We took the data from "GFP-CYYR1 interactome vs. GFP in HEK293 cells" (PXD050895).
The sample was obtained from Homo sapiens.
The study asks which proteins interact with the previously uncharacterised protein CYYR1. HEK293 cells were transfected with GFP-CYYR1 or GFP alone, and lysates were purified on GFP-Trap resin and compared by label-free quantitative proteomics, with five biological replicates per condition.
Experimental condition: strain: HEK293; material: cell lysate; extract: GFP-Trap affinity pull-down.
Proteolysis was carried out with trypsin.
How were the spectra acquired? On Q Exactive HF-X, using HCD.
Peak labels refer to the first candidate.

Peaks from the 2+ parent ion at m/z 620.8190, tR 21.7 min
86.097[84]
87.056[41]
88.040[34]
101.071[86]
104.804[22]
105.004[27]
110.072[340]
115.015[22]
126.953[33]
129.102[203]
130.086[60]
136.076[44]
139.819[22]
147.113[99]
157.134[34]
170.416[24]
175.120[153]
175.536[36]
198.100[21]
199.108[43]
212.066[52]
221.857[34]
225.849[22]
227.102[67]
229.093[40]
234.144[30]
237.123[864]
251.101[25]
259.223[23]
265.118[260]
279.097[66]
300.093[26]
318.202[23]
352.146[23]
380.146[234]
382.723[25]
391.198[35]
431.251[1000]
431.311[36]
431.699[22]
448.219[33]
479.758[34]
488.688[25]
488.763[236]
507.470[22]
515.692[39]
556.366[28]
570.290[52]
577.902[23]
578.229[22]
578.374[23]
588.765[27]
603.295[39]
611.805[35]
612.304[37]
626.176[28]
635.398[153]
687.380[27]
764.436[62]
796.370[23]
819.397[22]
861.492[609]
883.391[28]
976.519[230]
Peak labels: 175.120: y1 +R, 431.311: y3 +KK, 578.374: y4 +F, 635.398: y5 +G, 318.202: y5²⁺, 764.436: y6 +E, 382.723: y6²⁺, 861.492: y7 +P, 431.251: y7²⁺, 976.519: y8 +D, 488.763: y8²⁺, 570.290: y9²⁺ +Y, 265.118: b2 +TY, 380.146: b3 +D, 479.758: y8-H2O²⁺, 237.123: a2, 352.146: a3, 612.304: parent-NH3²⁺, 199.108: internal PE-CO, 227.102: internal PE, 251.101: internal YD-CO, 279.097: internal YD, 687.380: internal PEGFKK, 88.040: imm(D), 136.076: imm(Y)
Candidate sequences:
- TYDPEGFKKR	confident
Chemical formula: C56H85N15O17
Precursor mass error: -1.1 ppm
Bonds covered: 8 of 9
Residues whose order the peaks leave open: none